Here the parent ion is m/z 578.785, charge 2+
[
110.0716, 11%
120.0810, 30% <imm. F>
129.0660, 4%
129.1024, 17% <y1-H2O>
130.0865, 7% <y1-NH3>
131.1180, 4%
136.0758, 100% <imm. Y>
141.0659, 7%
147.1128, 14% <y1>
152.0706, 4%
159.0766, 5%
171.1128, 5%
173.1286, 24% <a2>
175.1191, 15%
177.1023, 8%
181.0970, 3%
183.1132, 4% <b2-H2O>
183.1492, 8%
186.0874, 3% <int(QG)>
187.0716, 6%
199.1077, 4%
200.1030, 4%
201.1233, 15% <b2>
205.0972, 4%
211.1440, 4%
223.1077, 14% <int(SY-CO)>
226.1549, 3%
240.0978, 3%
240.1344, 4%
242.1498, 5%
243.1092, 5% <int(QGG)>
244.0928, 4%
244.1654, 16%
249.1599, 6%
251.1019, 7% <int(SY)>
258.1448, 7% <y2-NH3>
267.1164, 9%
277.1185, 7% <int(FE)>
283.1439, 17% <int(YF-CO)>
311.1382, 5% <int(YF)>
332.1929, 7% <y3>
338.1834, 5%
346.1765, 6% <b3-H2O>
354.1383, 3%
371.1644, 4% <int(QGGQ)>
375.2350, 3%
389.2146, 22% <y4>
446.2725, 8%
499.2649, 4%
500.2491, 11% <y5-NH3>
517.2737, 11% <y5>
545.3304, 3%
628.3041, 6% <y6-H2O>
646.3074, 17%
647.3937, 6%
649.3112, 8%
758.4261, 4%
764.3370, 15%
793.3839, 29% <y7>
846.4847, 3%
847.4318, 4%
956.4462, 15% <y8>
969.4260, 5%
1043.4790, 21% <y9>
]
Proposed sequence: ISYFEQGGQK
ID confidence: 0.99
Elemental formula: C52H77N13O17 | Share of listed intensity explained: 63% | Cleavages seen: 7 of 9 | Neutral mass: 1155.555 Da

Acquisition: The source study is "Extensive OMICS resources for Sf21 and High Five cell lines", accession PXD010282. The study's record names Spodoptera frugiperda and Trichoplusia ni. Sample conditions: strain: Sf21; material: cells; extract: tryptic peptides, high pH reversed-phase prefractionated; method: MaxQuant Andromeda peak list, HCD FTMS. Digestion of the proteins employed trypsin. These are deconvoluted peaks, so an ion of higher charge, the precursor included, can appear at its 1+ m/z.